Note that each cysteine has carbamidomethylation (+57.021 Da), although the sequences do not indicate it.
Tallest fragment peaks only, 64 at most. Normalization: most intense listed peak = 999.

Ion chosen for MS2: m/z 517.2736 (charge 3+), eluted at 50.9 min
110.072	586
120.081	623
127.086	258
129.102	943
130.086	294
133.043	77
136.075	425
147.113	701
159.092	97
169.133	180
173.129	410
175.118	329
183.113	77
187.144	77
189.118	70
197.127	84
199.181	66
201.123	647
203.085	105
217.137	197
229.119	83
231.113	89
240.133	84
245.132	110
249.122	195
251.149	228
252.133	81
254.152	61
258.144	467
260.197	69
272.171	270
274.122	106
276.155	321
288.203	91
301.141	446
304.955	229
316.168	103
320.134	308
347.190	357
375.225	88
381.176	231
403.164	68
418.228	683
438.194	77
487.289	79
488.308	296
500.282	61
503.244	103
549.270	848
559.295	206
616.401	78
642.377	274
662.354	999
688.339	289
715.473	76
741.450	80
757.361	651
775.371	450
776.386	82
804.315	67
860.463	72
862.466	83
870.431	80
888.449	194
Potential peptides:
1. LHGPPGESIIMAAEK, 99%
Modifications: none
Chemical formula: C68H112N18O21S
Share of listed intensity explained: 65%
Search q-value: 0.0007
Observed mass: 1548.799 Da
Fragment matches:
- y6, 662.354
- y1-H2O, 129.102
- y5, 549.270
- y1, 147.113
- y4, 418.228
- b8-H2O, 757.361
- int SI, 201.123
- immonium H, 110.072
- y2-H2O, 258.144
- b8, 775.371
- int SI-CO, 173.129
- y3, 347.190
- y2, 276.155
- y1-NH3, 130.086
- b7, 688.339
- int PPGE, 381.176
- b2, 251.149
- b6, 559.295
- int IM-CO, 217.137
- b9, 888.449
- int IM, 245.132
- int MAA, 274.122
- int MA, 203.085
- int IMA, 316.168
- y8, 862.466
- int GPP, 252.133
- int SI-H2O, 183.113
- a9, 860.463
- int MAAE, 403.164

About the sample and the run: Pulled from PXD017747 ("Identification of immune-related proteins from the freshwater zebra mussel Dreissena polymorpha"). This one is from Dreissena polymorpha. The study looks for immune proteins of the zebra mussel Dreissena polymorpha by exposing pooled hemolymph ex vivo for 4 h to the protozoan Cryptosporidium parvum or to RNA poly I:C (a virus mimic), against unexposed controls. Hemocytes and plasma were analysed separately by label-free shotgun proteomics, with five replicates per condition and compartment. enzyme=trypsin. Spectra were acquired on Q Exactive HF.